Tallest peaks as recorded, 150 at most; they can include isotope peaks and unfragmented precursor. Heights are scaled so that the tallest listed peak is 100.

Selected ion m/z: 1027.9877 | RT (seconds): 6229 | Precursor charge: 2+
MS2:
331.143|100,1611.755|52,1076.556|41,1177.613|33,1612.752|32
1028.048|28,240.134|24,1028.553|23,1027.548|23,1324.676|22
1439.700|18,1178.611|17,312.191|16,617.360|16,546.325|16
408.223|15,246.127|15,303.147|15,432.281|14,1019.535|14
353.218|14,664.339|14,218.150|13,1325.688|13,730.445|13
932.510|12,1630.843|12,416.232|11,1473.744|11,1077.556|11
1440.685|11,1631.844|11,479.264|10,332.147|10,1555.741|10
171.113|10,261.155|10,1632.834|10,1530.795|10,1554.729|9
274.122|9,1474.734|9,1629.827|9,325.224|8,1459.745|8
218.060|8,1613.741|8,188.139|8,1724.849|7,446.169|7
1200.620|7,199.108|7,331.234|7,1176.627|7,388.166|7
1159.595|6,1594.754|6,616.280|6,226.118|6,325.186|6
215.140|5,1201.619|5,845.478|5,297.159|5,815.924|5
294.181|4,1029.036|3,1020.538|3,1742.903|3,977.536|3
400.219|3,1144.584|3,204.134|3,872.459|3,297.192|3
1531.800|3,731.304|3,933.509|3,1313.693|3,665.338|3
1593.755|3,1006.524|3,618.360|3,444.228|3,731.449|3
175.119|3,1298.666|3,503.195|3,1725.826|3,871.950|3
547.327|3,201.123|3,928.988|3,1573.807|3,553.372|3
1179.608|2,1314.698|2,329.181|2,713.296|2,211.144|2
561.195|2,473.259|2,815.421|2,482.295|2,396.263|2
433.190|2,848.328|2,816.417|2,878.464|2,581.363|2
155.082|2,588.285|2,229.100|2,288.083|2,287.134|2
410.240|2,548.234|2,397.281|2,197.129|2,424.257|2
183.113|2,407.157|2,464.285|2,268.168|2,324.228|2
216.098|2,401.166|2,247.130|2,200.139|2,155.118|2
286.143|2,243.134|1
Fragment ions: 218.150 [y2+ +AK], 331.234 [y3+ +L], 432.281 [y4+ +T], 546.325 [y5+ +N], 617.360 [y6+ +A], 730.445 [y7+ +L], 845.478 [y8+ +D], 932.510 [y9+ +S], 1019.535 [y10+ +S], 1076.556 [y11+ +G], 1177.613 [y12+ +T], 1324.676 [y13+ +F], 1439.700 [y14+ +D], 1554.729 [y15+ +D], 1611.755 [y16+ +G], 1724.849 [y17+ +I], 171.113 [b2+ +LG], 331.143 [b3+ +C[Carbamidomethyl]], 444.228 [b4+ +I], 616.280 [b6+ +GD], 731.304 [b7+ +D], 200.139 [y2-H2O+], 201.123 [y2-NH3+], 1159.595 [y12-H2O+], 1593.755 [y16-H2O+], 713.296 [b7-H2O+], 303.147 [a3+], 416.232 [a4+], 588.285 [a6+], 197.129 [internal TL-H2O], 215.140 [internal TL], 216.098 [internal NT], 218.060 [internal GC[Carbamidomethyl]], 246.127 [internal C[Carbamidomethyl]I-CO], 274.122 [internal C[Carbamidomethyl]I], 287.134 [internal ANT], 288.083 [internal GDD], 329.181 [internal NTL], 388.166 [internal GC[Carbamidomethyl]IG], 400.219 [internal LANT], 401.166 [internal IGDD], 446.169 [internal C[Carbamidomethyl]IGD], 247.130 [internal C[Carbamidomethyl]I-CO 13C], 332.147 [b3+ 13C], 547.327 [y5+ 13C], 618.360 [y6+ 13C], 731.449 [y7+ 13C], 933.509 [y9+ 13C], 1020.538 [y10+ 13C], 1077.556 [y11+ 13C], 1178.611 [y12+ 13C], 1179.608 [y12+ 13C2], 1325.688 [y13+ 13C], 1555.741 [y15+ 13C], 1612.752 [y16+ 13C]
Proposed peptide: LGC[Carbamidomethyl]IGDDFTGSSDLANTLAK
Assignment confidence: confident, 99%
Calculated monoisotopic mass: 2053.9626 Da
Matched intensity: 58%
Neutral mass: 2053.961 Da
Residues whose order the peaks leave open: L1-G2, A19-K20

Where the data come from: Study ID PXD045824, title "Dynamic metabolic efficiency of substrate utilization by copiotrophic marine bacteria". Species listed for the study: Alteromonas macleodii and Ruegeria pomeroyi DSS-3. Two copiotrophic marine bacteria, Ruegeria pomeroyi DSS-3 and Alteromonas macleodii MIT1002, were grown in batch culture on glucose, acetate, or both at equal carbon equivalents. Growth, uptake, respiration and gene and protein expression were followed through the growth cycle to understand determinants of bacterial growth and carbon use efficiency. Proteomes of biological triplicates were measured by label-free LC-MS/MS. Conditions of this sample: strain: DSS-3; material: cells; medium: acetate. Proteolysis was carried out with trypsin. The instrument in this experiment was Orbitrap Fusion.